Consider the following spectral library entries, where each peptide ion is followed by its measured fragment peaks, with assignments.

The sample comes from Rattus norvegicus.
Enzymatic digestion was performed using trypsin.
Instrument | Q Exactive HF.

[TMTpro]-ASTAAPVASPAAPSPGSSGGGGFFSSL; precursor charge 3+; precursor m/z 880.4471
120.081  210 F immonium,
141.102  40 internal AP-CO,
147.076  19 internal SS-CO,
169.097  91 internal AP,
169.134  74 internal PV-CO,
175.071  34 internal SS,
185.092  27 internal SP,
197.128  55 internal PV,
201.123  21 y2-H2O,
219.134  59 y2,
238.119  18 internal ASP-H2O,
240.134  78 internal AAP,
256.129  52 internal ASP,
268.166  75 internal APV,
309.179  25,
327.166  35 internal ASPA,
337.187  57 internal PAAP,
355.198  44 internal PVAS,
376.252  38 b1,
418.299  26,
424.220  25 internal PAAPS,
451.320  22,
463.284  22 b2,
517.367  31,
557.232  20,
564.331  53 b3,
594.324  18,
617.358  20 b4-H2O,
635.369  266 b4,
676.305  46,
678.411  36 a5,
686.289  18,
688.396  20 b5-H2O,
704.300  52,
705.403  34,
706.406  1000 b5,
741.317  27,
803.458  199 b6,
823.375  28,
851.367  46,
860.390  25,
870.374  19,
874.533  34 a7,
888.385  42,
902.527  244 b7,
920.389  21,
938.400  32,
973.564  210 b8,
976.598  18,
980.443  29,
1032.602  30 a9,
1035.453  27,
1042.585  116 b9-H2O,
1060.596  231 b9,
1127.512  28,
1138.517  28 y13-H2O,
1156.527  129 y13,
1228.686  56 b11,
1243.757  30,
1299.724  46 b12,
1340.612  67 y15,
1760.115  42,
2478.349  25,
2639.487  20
Reliability: secure